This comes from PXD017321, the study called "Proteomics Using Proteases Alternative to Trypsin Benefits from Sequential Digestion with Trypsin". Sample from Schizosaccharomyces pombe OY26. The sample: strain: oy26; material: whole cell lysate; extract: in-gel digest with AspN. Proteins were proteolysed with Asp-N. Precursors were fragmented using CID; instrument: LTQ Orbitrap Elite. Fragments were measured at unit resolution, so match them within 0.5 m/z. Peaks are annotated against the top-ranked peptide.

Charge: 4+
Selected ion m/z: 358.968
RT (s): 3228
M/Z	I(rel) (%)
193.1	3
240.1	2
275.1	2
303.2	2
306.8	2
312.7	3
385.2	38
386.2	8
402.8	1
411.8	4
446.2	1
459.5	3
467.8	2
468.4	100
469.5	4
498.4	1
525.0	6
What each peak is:
ion	m/z
y3 +PRL	385.2
y3++	193.1
b7++	411.8
b8++ +L	468.4
b9++ +L	525.0
y3 isotope	386.2
Suggested sequence: DGRRHVTLLPRL [0.90]
Modified residues: none
Elemental formula: C62H109N23O16
Monoisotopic mass: 1431.8423 Da
Explained intensity: 87%
Cleavages seen: 3 of 11
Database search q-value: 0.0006
Species: Schizosaccharomyces pombe